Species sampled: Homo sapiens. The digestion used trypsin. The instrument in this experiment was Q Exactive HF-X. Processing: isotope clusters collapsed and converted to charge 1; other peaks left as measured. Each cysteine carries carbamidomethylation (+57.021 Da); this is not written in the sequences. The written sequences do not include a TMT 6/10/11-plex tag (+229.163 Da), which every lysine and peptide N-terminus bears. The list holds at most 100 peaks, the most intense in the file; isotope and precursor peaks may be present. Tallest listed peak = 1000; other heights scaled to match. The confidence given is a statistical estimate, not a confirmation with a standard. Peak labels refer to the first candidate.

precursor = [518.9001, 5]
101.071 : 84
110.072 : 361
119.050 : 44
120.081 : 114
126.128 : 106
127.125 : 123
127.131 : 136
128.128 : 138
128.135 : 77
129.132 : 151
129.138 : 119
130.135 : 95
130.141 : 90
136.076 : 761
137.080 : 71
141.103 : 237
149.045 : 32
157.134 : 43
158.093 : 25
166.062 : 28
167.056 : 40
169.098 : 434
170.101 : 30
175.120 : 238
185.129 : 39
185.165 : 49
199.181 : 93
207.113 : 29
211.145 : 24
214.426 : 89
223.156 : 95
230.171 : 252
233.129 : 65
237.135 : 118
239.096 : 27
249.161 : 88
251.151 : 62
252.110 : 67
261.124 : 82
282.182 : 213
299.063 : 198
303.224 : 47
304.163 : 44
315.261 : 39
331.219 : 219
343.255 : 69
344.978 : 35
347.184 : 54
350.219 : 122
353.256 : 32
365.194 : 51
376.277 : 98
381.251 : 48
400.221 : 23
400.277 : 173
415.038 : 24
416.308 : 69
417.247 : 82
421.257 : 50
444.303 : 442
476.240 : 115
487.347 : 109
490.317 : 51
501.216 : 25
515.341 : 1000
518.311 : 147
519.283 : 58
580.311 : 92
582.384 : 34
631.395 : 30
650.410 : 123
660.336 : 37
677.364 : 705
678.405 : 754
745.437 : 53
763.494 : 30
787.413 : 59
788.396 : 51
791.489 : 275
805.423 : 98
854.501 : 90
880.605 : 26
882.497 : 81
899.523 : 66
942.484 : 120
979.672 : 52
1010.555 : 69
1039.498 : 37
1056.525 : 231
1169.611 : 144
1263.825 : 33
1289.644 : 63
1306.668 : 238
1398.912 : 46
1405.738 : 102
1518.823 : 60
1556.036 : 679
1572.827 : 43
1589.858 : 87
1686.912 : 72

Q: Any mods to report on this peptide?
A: The answer is no.

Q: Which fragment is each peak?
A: 175.120 -> y1 +R, 304.163 -> y2 +E, 417.247 -> y3 +L, 580.311 -> y4 +Y, 677.364 -> y5 +P, 805.423 -> y6 +Q, 942.484 -> y7 +H, 1056.525 -> y8 +N, 1169.611 -> y9 +I, 1306.668 -> y10 +H, 1405.738 -> y11 +V, 1518.823 -> y12 +I, 1589.858 -> y13 +A, 1686.912 -> y14 +P, 331.219 -> b1 +T, 444.303 -> b2 +L, 515.341 -> b3 +A, 678.405 -> b4 +Y, 791.489 -> b5 +L, 158.093 -> y1-NH3, 400.221 -> y3-NH3, 660.336 -> y5-NH3, 787.413 -> y6-H2O, 788.396 -> y6-NH3, 1039.498 -> y8-NH3, 1289.644 -> y10-NH3, 1572.827 -> y13-NH3, 303.224 -> a1, 416.308 -> a2, 487.347 -> a3, 650.410 -> a4, 763.494 -> a5, 141.103 -> internal PA-CO, 157.134 -> internal LA-CO, 169.098 -> internal PA, 185.129 -> internal LA, 211.145 -> internal LP, 223.156 -> internal HI-CO, 233.129 -> internal PY-CO, 237.135 -> internal VH, 251.151 -> internal HI, 252.110 -> internal NH, 261.124 -> internal PY, 282.182 -> internal LPA, 350.219 -> internal IVH, 365.194 -> internal HIN, 381.251 -> internal PAIV, 421.257 -> internal AIVH, 518.311 -> internal PAIVH, 631.395 -> internal PAIVHI, 101.071 -> Q immonium, 110.072 -> H immonium, 136.076 -> Y immonium, 230.171 -> tag ion, 126.128 -> reporter ion, 127.125 -> reporter ion, 127.131 -> reporter ion, 128.128 -> reporter ion, 128.135 -> reporter ion, 129.132 -> reporter ion, 129.138 -> reporter ion, 130.135 -> reporter ion, 130.141 -> reporter ion, 137.080 -> Y immonium isotope, 170.101 -> internal PA isotope

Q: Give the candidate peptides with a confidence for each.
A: {"TLAYLLPAIVHINHQPYLER": 0.99}